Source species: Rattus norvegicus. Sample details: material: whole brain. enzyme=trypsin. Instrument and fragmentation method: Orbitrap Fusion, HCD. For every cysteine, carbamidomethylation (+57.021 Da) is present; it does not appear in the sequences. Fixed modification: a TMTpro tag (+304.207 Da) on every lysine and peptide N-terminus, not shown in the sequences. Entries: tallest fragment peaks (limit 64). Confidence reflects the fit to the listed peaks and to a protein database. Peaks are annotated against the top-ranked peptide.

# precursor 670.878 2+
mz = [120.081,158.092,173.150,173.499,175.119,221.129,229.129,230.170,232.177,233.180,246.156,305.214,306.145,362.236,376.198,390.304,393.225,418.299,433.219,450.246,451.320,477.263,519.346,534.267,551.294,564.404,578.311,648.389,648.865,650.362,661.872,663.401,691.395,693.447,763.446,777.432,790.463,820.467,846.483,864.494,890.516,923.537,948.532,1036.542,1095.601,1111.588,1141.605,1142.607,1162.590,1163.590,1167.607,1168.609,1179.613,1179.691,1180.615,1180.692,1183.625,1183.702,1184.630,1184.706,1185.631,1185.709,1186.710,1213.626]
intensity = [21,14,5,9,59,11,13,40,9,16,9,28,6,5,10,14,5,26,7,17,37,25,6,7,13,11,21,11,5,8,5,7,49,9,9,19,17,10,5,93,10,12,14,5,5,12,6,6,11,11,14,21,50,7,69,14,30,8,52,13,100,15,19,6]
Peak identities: 175.12 (y1), 450.25 (y3), 551.29 (y4), 650.36 (y5), 763.45 (y6), 864.49 (y7), 362.24 (b1), 477.26 (b2), 578.31 (b3), 691.40 (b4), 790.46 (b5), 158.09 (y1-NH3), 433.22 (y3-NH3), 534.27 (y4-NH3), 846.48 (y7-H2O), 663.40 (a4), 661.87 (precursor-H2O²⁺), 120.08 (imm. F), 305.21 (whole tag)
Top candidate: GDTLVTQFR, 99%
Mods: only the fixed ones
Theoretical neutral mass: 1339.7421 Da
Bonds covered: 7 of 8
Organism: Rattus norvegicus
Neutral mass: 1339.741 Da